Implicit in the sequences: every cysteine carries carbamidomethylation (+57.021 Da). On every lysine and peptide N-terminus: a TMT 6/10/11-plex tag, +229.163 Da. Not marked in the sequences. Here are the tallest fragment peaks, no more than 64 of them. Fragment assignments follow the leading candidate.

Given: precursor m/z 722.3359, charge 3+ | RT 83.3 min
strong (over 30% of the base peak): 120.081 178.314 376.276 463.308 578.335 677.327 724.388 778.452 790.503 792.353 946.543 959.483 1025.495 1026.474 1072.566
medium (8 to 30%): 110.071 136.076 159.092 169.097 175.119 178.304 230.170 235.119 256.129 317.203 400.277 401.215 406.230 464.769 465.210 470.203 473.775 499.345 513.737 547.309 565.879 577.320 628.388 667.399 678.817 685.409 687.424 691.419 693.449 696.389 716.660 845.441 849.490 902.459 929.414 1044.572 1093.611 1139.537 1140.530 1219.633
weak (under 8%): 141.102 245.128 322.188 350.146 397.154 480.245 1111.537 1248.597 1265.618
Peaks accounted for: 175.119 is y1, 401.215 is y3, 677.327 is y5, 792.353 is y6, 929.414 is y7, 465.210 is y7++, 1026.474 is y8, 513.737 is y8++, 317.203 is b1, 577.320 is b3, 724.388 is b4, 1025.495 is b6, 1139.537 is b7, 678.817 is b9-NH3++, 696.389 is a4, 1111.537 is a7, 716.660 is precursor-NH3+++, 350.146 is internal PHD, 110.071 is Imm-H, 120.081 is Imm-F, 136.076 is Imm-Y, 159.092 is Imm-W, 230.170 is tag ion
Sequence: SPYFWDNPHDFEPER
Match confidence: very high, 99%
Elemental formula: C98[13C]4H134N23[15N]O29; Calculated monoisotopic mass: 2163.9853 Da; Precursor error: +0.3 ppm; Bond coverage: 10 of 14; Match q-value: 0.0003; Observed mass: 2163.986 Da; Stretches of unproven order: P2-Y3, W5-D6, F11-E12, P13-E14
Probable second peptide in the scan: AVVEGCGGIFPASIDSK [z=3] - 376.276 is y1, 400.277 is b2, 463.308 is y2, 499.345 is b3, 578.335 is y3, 628.388 is b4, 685.409 is b5, 691.419 is y4, 778.452 is y5, 845.441 is b6, 849.490 is y6, 902.459 is b7, 946.543 is y7, 959.483 is b8, 1072.566 is b9, 1093.611 is y8, 1219.633 is b10

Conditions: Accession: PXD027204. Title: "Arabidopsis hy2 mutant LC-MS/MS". Biological source: Arabidopsis thaliana. Sample conditions: strain: Col-4; material: seedlings; genotype: wild type; medium: half-strength Murashige and Skoog, 1% sucrose, agar; fraction: 5. Cleavage enzyme: trypsin. Mass spectrometer: Orbitrap Fusion Lumos. Fragmentation method: HCD.